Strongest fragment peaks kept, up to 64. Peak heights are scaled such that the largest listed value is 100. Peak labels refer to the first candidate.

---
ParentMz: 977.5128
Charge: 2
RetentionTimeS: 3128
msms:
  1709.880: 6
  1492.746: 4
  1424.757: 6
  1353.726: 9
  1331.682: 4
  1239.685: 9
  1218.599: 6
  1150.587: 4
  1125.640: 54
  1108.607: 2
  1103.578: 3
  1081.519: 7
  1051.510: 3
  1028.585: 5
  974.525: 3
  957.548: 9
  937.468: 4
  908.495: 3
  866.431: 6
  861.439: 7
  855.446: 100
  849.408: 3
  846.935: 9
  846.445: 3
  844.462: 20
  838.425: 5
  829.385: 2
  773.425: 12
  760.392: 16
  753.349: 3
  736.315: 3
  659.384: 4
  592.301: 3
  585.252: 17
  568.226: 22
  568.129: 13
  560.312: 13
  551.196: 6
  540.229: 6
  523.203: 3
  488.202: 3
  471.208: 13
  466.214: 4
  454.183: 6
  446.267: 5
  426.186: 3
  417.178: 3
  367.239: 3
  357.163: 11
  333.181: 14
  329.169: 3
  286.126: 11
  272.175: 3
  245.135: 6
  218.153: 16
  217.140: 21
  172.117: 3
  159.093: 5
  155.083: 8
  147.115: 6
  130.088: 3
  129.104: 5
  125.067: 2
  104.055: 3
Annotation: 147.115 y1, 218.153 y2, 333.181 y3, 446.267 y4, 560.312 y5, 659.384 y6, 773.425 y7, 844.462 y8, 957.548 y9, 1028.585 y10, 1125.640 y11, 1239.685 y12, 1353.726 y13, 1424.757 y14, 1709.880 y17, 855.446 y17²⁺, 245.135 b2, 829.385 b8, 129.104 y1-H2O, 130.088 y1-NH3, 1108.607 y11-NH3, 846.445 y17-H2O²⁺, 846.935 y17-NH3²⁺, 217.140 a2, 155.083 internal-PG, 286.126 internal-PGM, 357.163 internal-PGMA, 471.208 internal-PGMAN, 585.252 internal-PGMANN, 104.055 M immonium
First choice: MIPGMANNPALANVNIDAK
Confidence: 99%
PTMs: none
Chemical formula: C83H140N24O26S2
Theoretical neutral mass: 1952.9812 Da
Precursor error: +15.3 ppm
Explained intensity: 70%
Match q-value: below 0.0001
Observed mass: 1953.011 Da

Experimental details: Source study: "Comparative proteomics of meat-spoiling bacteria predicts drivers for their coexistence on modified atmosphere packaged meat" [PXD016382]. The sample: material: bacterial cells; medium: meat simulation medium; time: exponential growth phase. Protease: trypsin. How were the spectra acquired? On Q Exactive HF-X, using HCD.